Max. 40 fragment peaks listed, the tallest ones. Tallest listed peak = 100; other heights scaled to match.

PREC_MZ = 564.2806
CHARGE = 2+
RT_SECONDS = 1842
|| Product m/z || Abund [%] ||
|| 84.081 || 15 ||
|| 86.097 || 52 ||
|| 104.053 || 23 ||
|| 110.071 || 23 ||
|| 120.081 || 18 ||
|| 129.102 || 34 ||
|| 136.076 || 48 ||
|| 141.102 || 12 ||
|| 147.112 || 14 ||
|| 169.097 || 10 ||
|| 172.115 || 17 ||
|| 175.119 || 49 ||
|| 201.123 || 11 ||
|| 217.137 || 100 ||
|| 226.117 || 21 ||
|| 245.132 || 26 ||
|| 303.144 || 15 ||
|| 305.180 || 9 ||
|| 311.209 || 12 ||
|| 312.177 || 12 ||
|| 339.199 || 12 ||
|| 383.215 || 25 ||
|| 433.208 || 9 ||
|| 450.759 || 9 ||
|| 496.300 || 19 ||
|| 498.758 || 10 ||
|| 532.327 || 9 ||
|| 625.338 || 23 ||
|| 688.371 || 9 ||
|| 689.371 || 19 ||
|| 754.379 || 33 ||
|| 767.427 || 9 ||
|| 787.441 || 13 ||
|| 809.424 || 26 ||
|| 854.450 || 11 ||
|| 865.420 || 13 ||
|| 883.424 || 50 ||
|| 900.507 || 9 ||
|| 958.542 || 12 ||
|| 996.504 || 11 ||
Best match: MLEEEIAHR
Probability correct: 99%
Mods: none | Theoretical neutral mass: 1126.5441 Da | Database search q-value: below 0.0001 | Measured neutral mass: 1126.547 Da | Residues whose order the peaks leave open: none
Peak assignments: y1 = 175.12, y2 = 312.18, y3 = 383.22, y4 = 496.30, y5 = 625.34, y6 = 754.38, y7 = 883.42, y8 = 996.50, y8++ = 498.76, b2 = 245.13, y7-H2O = 865.42, y7-H2O++ = 433.21, a2 = 217.14, imm L/I = 86.10, imm M = 104.05, imm H = 110.07

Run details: The sample was sourced from Maribacter sp. MAR_2009_72. Conditions of this sample: strain: MAR_2009_72 (DSM 29384); material: cells; medium: HaHa_100V with 0.3 g/L casamino acids; treatment: galactose; dose: 2 g/L; time: harvest at OD600 0.25. The digesting enzyme was trypsin. Instrument and fragmentation method: Q Exactive HF, HCD.